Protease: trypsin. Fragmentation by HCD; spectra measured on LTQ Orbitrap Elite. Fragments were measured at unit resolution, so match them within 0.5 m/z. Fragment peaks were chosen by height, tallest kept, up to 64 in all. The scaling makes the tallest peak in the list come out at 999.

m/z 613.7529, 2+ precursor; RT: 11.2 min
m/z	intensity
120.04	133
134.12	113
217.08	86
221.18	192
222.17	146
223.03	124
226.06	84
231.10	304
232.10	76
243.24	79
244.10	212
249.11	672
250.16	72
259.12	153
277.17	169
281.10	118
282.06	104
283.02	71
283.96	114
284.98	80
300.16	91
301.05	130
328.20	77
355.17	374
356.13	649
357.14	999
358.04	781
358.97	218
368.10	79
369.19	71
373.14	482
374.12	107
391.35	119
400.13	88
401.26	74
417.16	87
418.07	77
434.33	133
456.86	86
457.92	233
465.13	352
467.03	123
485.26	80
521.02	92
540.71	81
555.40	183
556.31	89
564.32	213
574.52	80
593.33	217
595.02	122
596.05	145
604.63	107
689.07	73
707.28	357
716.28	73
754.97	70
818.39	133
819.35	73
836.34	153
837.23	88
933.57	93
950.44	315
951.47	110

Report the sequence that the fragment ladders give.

Charge 2+ and m/z 613.7529 put the neutral mass of the precursor at 1225.491 Da.

Here is the y series, read from the C-terminus and starting from water plus a proton (19.018):
y1 134.12: +115.10 = D
y2 281.10: +146.98 = a gap consistent with F, or M(+15.99)
y3 368.10: +87.00 = S
y4 465.13: +97.03 = P
y5 593.33: +128.20 = K/Q
y6 707.28: +113.95 = N
y7 836.34: +129.06 = E
y8 950.44: +114.10 = N
Subtracting the last y ion from MH+: 276.06 = tentatively E + F, or E + M(+15.99), or L/I + Y, order unknown

Sequence with mass gaps: [276.06 Da]NEN(K/Q)PS[146.98 Da]D.

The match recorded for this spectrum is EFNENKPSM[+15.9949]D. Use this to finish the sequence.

EF accounts for the 276.06 gap (calc. 276.111).
M[+15.9949] accounts for the 146.98 gap (calc. 147.035).
Calculated mass 1225.492 Da; observed 1225.491 Da.

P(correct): 0.99
Assigned peaks: 120.04 [imm. F], 134.12 [y1], 249.11 [a2], 259.12 [b2-H2O], 277.17 [b2], 281.10 [y2], 368.10 [y3], 373.14 [b3-H2O], 465.13 [y4], 593.33 [y5], 604.63 [precursor-H2O^2+], 707.28 [y6], 818.39 [y7-H2O], 836.34 [y7], 837.23 [y7 13C], 950.44 [y8], 951.47 [y8 13C]